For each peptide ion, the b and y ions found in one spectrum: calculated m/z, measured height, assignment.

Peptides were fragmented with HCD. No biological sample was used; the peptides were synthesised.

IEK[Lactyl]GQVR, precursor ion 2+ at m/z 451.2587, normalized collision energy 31
* 175.119(237) y1+
* 243.134(293) b2+
* 274.187(105) y2+
* 314.669(1) b5++
* 330.195(250) y5++
* 394.717(105) y6++
* 402.246(59) y3+
* 443.250(95) b3+
* 459.267(673) y4+
* 500.271(5) b4+
* 628.330(5) b5+
* 659.383(999) y5+
* 727.398(2) b6+
* 788.426(701) y6+

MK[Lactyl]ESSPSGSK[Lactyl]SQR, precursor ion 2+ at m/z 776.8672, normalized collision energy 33
* 175.119(77) y1+
* 303.178(42) y2+
* 332.164(490) b2+
* 390.210(58) y3+
* 459.736(42) y8++
* 461.206(294) b3+
* 503.252(17) y9++
* 548.238(36) b4+
* 590.326(35) y4+
* 635.271(22) b5+
* 677.358(48) y5+
* 711.347(19) y12++
* 734.379(88) y6+
* 821.411(104) y7+
* 918.464(999) y8+
* 1005.496(270) y9+
* 1092.528(562) y10+
* 1221.571(709) y11+
* 1421.687(31) y12+

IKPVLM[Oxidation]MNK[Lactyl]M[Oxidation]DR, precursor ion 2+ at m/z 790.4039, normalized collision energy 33
* 175.119(201) y1+
* 242.186(123) b2+
* 290.146(58) y2+
* 339.239(16) b3+
* 437.181(67) y3+
* 438.307(44) b4+
* 515.212(45) y7++
* 571.754(140) y8++
* 621.288(18) y9++
* 637.297(96) y4+
* 669.814(999) y10++
* 733.862(158) y11++
* 751.340(189) y5+
* 882.381(349) y6+
* 1029.416(314) y7+
* 1142.500(419) y8+
* 1241.569(78) y9+
* 1338.621(581) y10+

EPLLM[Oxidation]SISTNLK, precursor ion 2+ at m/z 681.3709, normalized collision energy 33
* 147.113(245) y1+
* 227.103(63) b2+
* 260.197(170) y2+
* 340.187(62) b3+
* 374.240(160) y3+
* 453.271(58) b4+
* 455.239(22) y8++
* 475.287(161) y4+
* 511.781(58) y9++
* 562.320(626) y5+
* 600.306(22) b5+
* 616.850(102) y11++
* 675.404(286) y6+
* 762.436(999) y7+
* 909.471(723) y8+
* 1022.555(262) y9+
* 1135.639(109) y10+

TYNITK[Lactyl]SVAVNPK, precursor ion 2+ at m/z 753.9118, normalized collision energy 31
* 147.113(492) y1+
* 244.166(502) y2+
* 265.118(838) b2+
* 358.208(602) y3+
* 379.161(647) b3+
* 457.277(351) y4+
* 457.769(131) y8++
* 492.245(169) b4+
* 508.293(146) y9++
* 528.314(560) y5+
* 564.835(83) y10++
* 593.293(109) b5+
* 621.856(33) y11++
* 627.382(270) y6+
* 714.414(618) y7+
* 880.441(26) b7+
* 914.531(290) y8+
* 1015.578(999) y9+
* 1128.662(185) y10+
* 1149.615(10) b10+
* 1242.705(187) y11+

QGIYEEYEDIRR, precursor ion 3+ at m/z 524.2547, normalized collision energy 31
* 175.119(985) y1+
* 186.087(104) b2+
* 222.656(181) y3++
* 280.169(105) y4++
* 299.171(154) b3+
* 344.690(35) y5++
* 426.222(454) y6++
* 444.304(24) y3+
* 490.743(445) y7++
* 555.265(790) y8++
* 559.331(50) y4+
* 636.796(999) y9++
* 688.374(35) y5+
* 693.338(405) y10++
* 721.849(426) y11++
* 851.437(39) y6+